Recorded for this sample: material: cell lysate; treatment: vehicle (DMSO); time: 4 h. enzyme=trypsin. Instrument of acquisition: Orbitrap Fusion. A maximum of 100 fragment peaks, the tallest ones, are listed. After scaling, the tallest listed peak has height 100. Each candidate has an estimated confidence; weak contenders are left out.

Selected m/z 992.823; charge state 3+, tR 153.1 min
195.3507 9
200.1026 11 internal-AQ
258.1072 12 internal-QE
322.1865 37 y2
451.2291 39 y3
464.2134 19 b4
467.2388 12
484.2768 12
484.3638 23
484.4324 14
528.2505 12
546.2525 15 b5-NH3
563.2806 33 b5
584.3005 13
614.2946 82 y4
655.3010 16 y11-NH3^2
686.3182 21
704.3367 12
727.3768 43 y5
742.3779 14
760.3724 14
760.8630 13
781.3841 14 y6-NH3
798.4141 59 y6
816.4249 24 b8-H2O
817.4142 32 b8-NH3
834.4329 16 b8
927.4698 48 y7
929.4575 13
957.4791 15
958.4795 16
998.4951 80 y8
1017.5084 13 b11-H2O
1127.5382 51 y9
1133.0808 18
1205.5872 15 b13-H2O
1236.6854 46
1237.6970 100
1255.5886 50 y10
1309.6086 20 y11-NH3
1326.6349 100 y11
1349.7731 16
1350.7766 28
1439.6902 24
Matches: {"TTFNVGTISGGTSVNTIAQEAEALYEFR": "99%"}
Modified residues: none | Monoisotopic mass: 2975.4512 Da | Explained intensity: 65% | From protein: Peptidase dimerization domain protein (CLOSTASPAR_06475, C0DB20) | Protein positions: 226-253 | Order not shown by the fragments: T1-N4, G6-I8, S9-I17, F27-R28